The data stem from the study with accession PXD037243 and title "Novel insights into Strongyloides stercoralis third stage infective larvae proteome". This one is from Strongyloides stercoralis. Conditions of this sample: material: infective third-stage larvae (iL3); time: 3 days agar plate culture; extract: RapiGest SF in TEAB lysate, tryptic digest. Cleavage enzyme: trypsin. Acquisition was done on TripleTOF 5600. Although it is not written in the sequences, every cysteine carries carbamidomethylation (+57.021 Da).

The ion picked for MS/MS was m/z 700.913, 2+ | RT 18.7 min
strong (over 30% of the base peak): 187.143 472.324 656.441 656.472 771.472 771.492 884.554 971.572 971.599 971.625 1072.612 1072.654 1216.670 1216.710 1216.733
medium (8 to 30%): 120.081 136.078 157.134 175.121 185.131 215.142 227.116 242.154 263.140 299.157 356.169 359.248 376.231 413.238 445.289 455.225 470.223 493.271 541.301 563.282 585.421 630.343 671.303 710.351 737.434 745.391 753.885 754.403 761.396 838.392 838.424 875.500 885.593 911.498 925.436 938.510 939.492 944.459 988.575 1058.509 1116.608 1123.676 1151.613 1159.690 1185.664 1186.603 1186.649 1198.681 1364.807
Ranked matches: {"AIGSTSLDAILALR": 0.99}
Formula: C61H109N17O20 | Calculated mass: 1399.8035 Da | Share of listed intensity explained: 38% | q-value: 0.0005 | Neutral mass: 1399.811 Da | Residues the ladder does not order: A1-I2, A12-L13
Assigned peaks:
  175.12 y1
  359.25 y3
  472.32 y4
  585.42 y5
  656.44 y6
  771.47 y7
  884.55 y8
  971.60 y9
  1072.65 y10
  1159.69 y11
  1216.67 y12
  185.13 b2
  242.15 b3
  630.34 b7
  745.39 b8
  1198.68 y12-H2O
  911.50 b10-H2O
  157.13 a2
  413.24 int LDAI